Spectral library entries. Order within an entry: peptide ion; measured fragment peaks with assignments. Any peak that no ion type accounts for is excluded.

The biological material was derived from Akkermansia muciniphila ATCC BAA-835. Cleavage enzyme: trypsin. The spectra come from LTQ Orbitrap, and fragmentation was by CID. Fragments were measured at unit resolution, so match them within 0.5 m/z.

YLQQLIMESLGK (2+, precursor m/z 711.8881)
(248.95;6) <a2>
(405.29;17) <b3>
(533.25;14) <y5 or b4>
(573.67;54) <y10++>
(618.37;13) <a5>
(629.02;27) <b5-NH3>
(646.21;30) <b5>
(664.20;38) <y6>
(703.19;36) <parent-H2O++>
(742.17;14) <b6-NH3>
(759.12;49) <b6>
(777.23;100) <y7>
(1000.36;4) <y9-H2O>
(1002.28;5) <b8-NH3>
(1018.30;58) <y9>
(1019.23;18) <y9 isotope>
(1146.38;35) <y10>
Chance of being right: 0.99